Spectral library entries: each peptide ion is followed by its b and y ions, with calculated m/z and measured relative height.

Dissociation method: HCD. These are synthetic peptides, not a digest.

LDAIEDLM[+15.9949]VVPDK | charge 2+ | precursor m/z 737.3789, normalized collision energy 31
147.113 = 26 y1
229.118 = 72 b2
262.140 = 8 y2
300.155 = 62 b3
359.193 = 100 y3
458.261 = 15 y4
531.263 = 1 y9^2
542.282 = 3 b5
557.329 = 9 y5
657.309 = 6 b6
704.365 = 9 y6
817.449 = 4 y7
917.428 = 1 b8
932.476 = 9 y8
1016.497 = 2 b9
1061.518 = 29 y9
1174.602 = 6 y10
1212.618 = 1 b11
1245.640 = 1 y11
1360.667 = 3 y12

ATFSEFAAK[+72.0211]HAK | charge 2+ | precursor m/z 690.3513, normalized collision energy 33
147.113 = 14 y1
173.092 = 27 b2
218.150 = 17 y2
320.160 = 4 b3
349.203 = 1 y6^2
355.209 = 54 y3
407.193 = 8 b4
422.737 = 7 y7^2
487.259 = 5 y8^2
530.775 = 17 y9^2
536.235 = 2 b5
555.325 = 31 y4
604.309 = 20 y10^2
626.362 = 48 y5
654.833 = 8 y11^2
683.304 = 2 b6
697.399 = 71 y6
754.341 = 2 b7
825.378 = 3 b8
844.468 = 100 y7
973.510 = 56 y8
1025.494 = 3 b9
1060.542 = 96 y9
1162.553 = 4 b10
1207.611 = 36 y10

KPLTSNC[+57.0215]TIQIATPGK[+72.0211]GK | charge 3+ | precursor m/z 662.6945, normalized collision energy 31
147.113 = 34 y1
204.134 = 8 y2
226.155 = 5 b2
279.666 = 9 y5^2
321.184 = 8 b6^2
330.190 = 3 y6^2
339.239 = 4 b3
404.250 = 8 y3
461.272 = 13 y4
527.319 = 1 b5
558.325 = 100 y5
641.362 = 15 b6
659.372 = 37 y6
714.879 = 4 b13^2
730.409 = 25 y7
801.392 = 69 b7
843.493 = 10 y8
902.440 = 8 b8
971.552 = 24 y9
1015.524 = 2 b9
1084.636 = 1 y10

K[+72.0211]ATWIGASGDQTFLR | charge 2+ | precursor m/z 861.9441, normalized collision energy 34
175.119 = 26 y1
272.160 = 22 b2
288.203 = 3 y2
373.208 = 30 b3
536.319 = 2 y4
559.287 = 3 b4
664.378 = 19 y5
779.405 = 4 y6
836.426 = 9 y7
923.458 = 19 y8
994.495 = 14 y9
1051.517 = 100 y10
1164.601 = 44 y11
1350.680 = 17 y12
1451.728 = 16 y13
1522.765 = 4 y14

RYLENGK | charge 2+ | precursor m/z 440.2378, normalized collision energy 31
147.113 = 77 y1
204.134 = 81 y2
281.653 = 5 b4^2
318.177 = 38 y3
320.172 = 12 b2
338.674 = 4 b5^2
367.185 = 10 b6^2
433.256 = 43 b3
447.220 = 8 y4
560.304 = 5 y5
562.298 = 100 b4
676.341 = 52 b5
723.367 = 12 y6
733.363 = 61 b6

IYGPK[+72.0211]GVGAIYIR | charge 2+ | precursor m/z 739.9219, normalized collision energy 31
175.119 = 46 y1
277.155 = 8 b2
288.203 = 5 y2
334.176 = 4 b3
394.221 = 6 b7^2
451.266 = 8 y3
564.350 = 4 y4
573.338 = 68 y10^2
601.848 = 36 y11^2
631.345 = 6 b5
635.388 = 7 y5
683.380 = 18 y12^2
688.366 = 1 b6
692.409 = 58 y6
787.435 = 4 b7
791.477 = 12 y7
848.499 = 100 y8
1028.578 = 2 b10
1048.615 = 21 y9
1145.668 = 24 y10
1202.689 = 49 y11
1365.753 = 5 y12

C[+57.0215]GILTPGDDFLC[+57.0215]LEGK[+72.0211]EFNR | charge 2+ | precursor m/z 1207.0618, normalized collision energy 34
175.119 = 62 y1
289.162 = 16 y2
436.230 = 34 y3
565.273 = 32 y4
699.349 = 31 b7
822.410 = 100 y6
951.453 = 39 y7
1064.537 = 40 y8